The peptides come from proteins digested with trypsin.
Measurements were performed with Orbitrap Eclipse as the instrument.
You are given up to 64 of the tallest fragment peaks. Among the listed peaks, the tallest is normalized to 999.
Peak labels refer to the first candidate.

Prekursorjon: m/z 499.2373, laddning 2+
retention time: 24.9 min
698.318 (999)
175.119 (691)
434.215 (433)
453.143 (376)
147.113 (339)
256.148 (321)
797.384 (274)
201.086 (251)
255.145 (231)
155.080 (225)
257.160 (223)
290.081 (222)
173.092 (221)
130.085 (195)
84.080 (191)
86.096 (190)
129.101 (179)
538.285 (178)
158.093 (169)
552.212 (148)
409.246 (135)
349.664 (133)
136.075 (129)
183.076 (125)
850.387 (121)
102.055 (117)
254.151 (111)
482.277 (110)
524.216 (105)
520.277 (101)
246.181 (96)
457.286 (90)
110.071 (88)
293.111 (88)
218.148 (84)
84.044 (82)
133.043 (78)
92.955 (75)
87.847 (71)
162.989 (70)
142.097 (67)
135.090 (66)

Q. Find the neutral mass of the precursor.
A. 996.460 Da [(m/z − 1.00728) × 2].

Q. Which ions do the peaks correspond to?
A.
147.11	y1 +K
246.18	y2 +V
409.25	y3 +Y
538.29	y4 +E
698.32	y5 +C(cam)
349.66	y5++
797.38	y6 +V
201.09	b2 +EA
129.10	y1-H2O
130.09	y1-NH3
520.28	y4-H2O
183.08	b2-H2O
102.06	a1
173.09	a2
290.08	C(cam)E internal
293.11	EY internal
453.14	C(cam)EY internal
552.21	VC(cam)EY internal
84.04	Imm-E-H2O
84.08	Imm-K-NH3
133.04	Imm-C(cam)
136.08	Imm-Y

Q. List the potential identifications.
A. EAVC(cam)EYVK
Match confidence: very high